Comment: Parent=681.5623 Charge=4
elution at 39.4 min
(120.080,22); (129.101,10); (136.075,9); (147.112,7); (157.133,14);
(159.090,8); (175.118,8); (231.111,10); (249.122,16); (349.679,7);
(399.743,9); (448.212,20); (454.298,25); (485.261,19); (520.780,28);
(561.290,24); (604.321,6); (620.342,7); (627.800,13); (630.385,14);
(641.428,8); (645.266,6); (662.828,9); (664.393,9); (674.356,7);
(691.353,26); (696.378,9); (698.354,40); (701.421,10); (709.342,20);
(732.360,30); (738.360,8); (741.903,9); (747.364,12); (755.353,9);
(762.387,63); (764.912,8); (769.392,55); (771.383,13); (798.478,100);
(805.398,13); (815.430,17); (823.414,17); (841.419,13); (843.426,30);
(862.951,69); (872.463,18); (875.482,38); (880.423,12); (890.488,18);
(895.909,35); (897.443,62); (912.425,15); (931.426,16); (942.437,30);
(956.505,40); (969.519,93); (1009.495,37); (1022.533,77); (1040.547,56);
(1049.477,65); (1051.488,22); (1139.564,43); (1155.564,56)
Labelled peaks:
175.118  y1
448.212  y4
561.290  y5
698.354  y6
349.679  y6++
769.392  y7
897.443  y8
1139.564  y10
627.800  y11++
709.342  y12++
895.909  y15++
931.426  y16++
880.423  y8-NH3
1051.488  y18-NH3++
645.266  b11-NH3++
157.133  a2
120.080  immonium F
136.075  immonium Y
Candidate sequences:
  AIEMC[+57.0215]EKAPEFYDEIQAHIASDR (99%)
PTMs: carbamidomethylation on C5; Theoretical neutral mass: 2722.2367 Da; Matched intensity: 26%; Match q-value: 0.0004; Protein: Mitochondrial import receptor subunit TOM20 (PPAR00522_LOCUS22464, A0A7S0VMK6)

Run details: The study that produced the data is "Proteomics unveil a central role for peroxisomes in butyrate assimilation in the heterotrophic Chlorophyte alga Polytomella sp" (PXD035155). Biological source: Polytomella sp. SAG 198.80. Sample conditions: strain: SAG 198.80; material: cells; medium: HAP medium with acetate (1 gC/L); time: exponential growth phase. Proteins were proteolysed with trypsin. The measurements were made on Q Exactive HF.